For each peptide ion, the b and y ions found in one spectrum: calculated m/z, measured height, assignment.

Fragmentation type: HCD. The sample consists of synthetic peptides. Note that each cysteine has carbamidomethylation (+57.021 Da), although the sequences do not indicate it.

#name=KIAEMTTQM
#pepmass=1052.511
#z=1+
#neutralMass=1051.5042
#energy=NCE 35
Peak m/z	Rel. Int.	Ion
242.186	24	b2
278.117	64	y2
313.223	45	b3
379.165	34	y3
442.266	55	b4
480.212	24	y4
573.307	100	b5
611.253	11	y5
674.354	72	b6
775.402	58	b7
903.460	64	b8
$$$$

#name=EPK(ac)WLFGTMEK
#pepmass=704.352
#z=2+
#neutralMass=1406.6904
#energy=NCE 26
Peak m/z	Rel. Int.	Ion
147.113	6	y1
276.155	5	y2
397.208	4	b3
407.196	8	y3
508.244	6	y4
565.265	100	y5
591.305	29	y9++
639.831	8	y10++
712.333	72	y6
825.417	73	y7
1011.497	55	y8
1181.602	9	y9
$$$$

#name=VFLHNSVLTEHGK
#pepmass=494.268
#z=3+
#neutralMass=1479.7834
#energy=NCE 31
Peak m/z	Rel. Int.	Ion
147.113	10	y1
204.134	15	y2
247.144	25	b2
286.145	9	y5++
341.193	49	y3
342.687	16	y6++
349.685	14	b6++
399.219	4	b7++
470.236	19	y4
506.285	1	b9++
561.289	77	y10++
571.283	96	y5
611.330	10	b5
617.831	45	y11++
684.367	100	y6
691.365	54	y12++
698.362	46	b6
783.436	11	y7
797.430	23	b7
870.468	16	y8
910.515	2	b8
984.511	38	y9
1121.570	5	y10
$$$$

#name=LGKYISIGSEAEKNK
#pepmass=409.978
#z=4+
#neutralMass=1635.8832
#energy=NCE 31
Peak m/z	Rel. Int.	Ion
131.081	2	y2++
147.113	33	y1
171.113	12	b2
261.156	22	y2
295.169	5	y5++
299.208	7	b3
331.697	2	b6++
359.690	10	y6++
389.251	20	y3
403.206	23	y7++
431.717	100	y8++
462.271	23	b4
488.259	20	y9++
489.600	2	y13+++
508.607	10	y14+++
518.293	19	y4
531.775	24	y10++
575.355	8	b5
588.317	10	y11++
589.330	39	y5
662.387	21	b6
669.849	11	y12++
718.373	15	y6
805.405	9	y7
862.427	40	y8
975.511	2	y9
1062.543	8	y10
$$$$

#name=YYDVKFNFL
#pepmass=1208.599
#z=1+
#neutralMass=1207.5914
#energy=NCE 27
Peak m/z	Rel. Int.	Ion
327.134	10	b2
442.161	100	b3
541.229	37	b4
668.377	44	y5
669.324	12	b5
767.445	27	y6
816.393	77	b6
882.472	13	y7
930.436	40	b7
1077.504	48	b8
$$$$

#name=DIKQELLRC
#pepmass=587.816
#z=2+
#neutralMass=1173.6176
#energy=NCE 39
Peak m/z	Rel. Int.	Ion
179.048	11	y1
229.118	4	b2
335.150	17	y2
357.213	2	b3
448.234	19	y3
473.761	21	y7++
485.272	5	b4
561.318	36	y4
614.314	2	b5
690.360	62	y5
727.398	1	b6
818.419	100	y6
946.514	32	y7
$$$$

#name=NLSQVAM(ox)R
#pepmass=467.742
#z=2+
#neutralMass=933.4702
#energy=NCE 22
Peak m/z	Rel. Int.	Ion
175.119	2	y1
228.134	43	b2
310.663	1	y5++
315.166	6	b3
322.154	2	y2
354.179	4	y6++
393.191	16	y3
410.721	6	y7++
443.225	2	b4
492.260	14	y4
542.293	3	b5
620.318	19	y5
707.350	100	y6
$$$$

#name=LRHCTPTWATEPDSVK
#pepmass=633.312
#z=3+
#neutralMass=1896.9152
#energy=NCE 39
Peak m/z	Rel. Int.	Ion
147.113	46	y1
204.129	6	b3++
246.181	7	y2
270.192	17	b2
284.145	7	b4++
333.213	27	y3
334.668	12	b5++
383.195	4	b6++
407.251	16	b3
433.719	5	b7++
448.240	11	y4
545.293	100	y5
562.277	4	b9++
567.282	11	b4
668.330	37	b5
674.336	10	y6
775.383	31	y7
846.420	32	y8
866.430	20	b7
1032.500	12	y9
1052.509	4	b8
1133.547	4	y10
$$$$

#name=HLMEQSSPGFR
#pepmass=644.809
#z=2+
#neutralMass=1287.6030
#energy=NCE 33
Peak m/z	Rel. Int.	Ion
175.119	7	y1
251.150	69	b2
382.191	6	b3
476.262	11	y4
511.233	6	b4
563.294	6	y5
639.292	3	b5
650.326	13	y6
726.324	1	b6
778.384	18	y7
813.356	3	b7
907.427	26	y8
1038.467	100	y9
1151.551	32	y10
$$$$

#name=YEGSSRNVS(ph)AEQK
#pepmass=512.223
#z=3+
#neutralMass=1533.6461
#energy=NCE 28
Peak m/z	Rel. Int.	Ion
147.113	3	y1
275.171	5	y2
293.113	36	b2
350.135	1	b3
475.251	3	y4
549.751	3	y9++
593.267	4	y10++
621.777	100	y11++
642.249	2	y5
686.299	28	y12++
$$$$

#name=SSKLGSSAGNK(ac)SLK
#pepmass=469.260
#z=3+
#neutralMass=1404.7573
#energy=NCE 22
Peak m/z	Rel. Int.	Ion
147.113	11	y1
175.071	7	b2
259.171	2	y4++
260.197	4	y2
280.656	2	b6++
303.166	2	b3
316.192	6	y5++
324.172	9	b7++
344.703	29	y6++
347.229	12	y3
359.690	15	b8++
380.222	28	y7++
388.201	5	b9++
416.250	2	b4
423.738	10	y8++
445.222	2	b10++
467.254	2	y9++
473.272	7	b5
517.334	15	y4
530.275	7	b11++
552.306	2	y11++
560.304	11	b6
573.791	2	b12++
616.354	25	y12++
630.333	7	b13++
631.377	21	y5
647.336	27	b7
659.870	15	y13++
688.399	100	y6
718.373	8	b8
759.436	17	y7
775.394	3	b9
846.468	3	y8
$$$$

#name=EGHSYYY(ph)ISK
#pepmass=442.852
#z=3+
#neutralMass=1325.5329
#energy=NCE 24
Peak m/z	Rel. Int.	Ion
147.113	13	y1
174.118	7	y3++
234.145	42	y2
324.130	2	b3
347.229	41	y3
377.165	12	y5++
490.663	2	b7++
574.226	6	b5
590.259	100	y4
599.252	5	y9++
753.322	13	y5
980.319	4	b7
$$$$

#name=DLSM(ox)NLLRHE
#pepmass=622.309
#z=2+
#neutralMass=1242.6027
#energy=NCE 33
Peak m/z	Rel. Int.	Ion
148.060	20	y1
229.118	70	b2
285.119	79	y2
316.150	31	b3
391.219	10	y6++
441.220	89	y3
463.186	5	b4
464.737	23	y7++
480.253	3	b8++
508.253	100	y8++
548.782	8	b9++
554.305	98	y4
564.795	22	y9++
577.229	7	b5
667.389	56	y5
690.313	10	b6
781.432	94	y6
928.467	22	y7
959.498	25	b8
1015.499	44	y8
1096.557	2	b9
$$$$

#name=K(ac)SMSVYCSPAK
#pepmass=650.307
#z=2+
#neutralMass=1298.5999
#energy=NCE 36
Peak m/z	Rel. Int.	Ion
147.113	22	y1
218.150	14	y2
258.145	48	b2
315.203	100	y3
389.185	22	b3
402.235	54	y4
476.217	1	b4
562.265	36	y5
725.329	55	y6
824.397	22	y7
911.429	47	y8
1042.470	38	y9
1129.502	31	y10
$$$$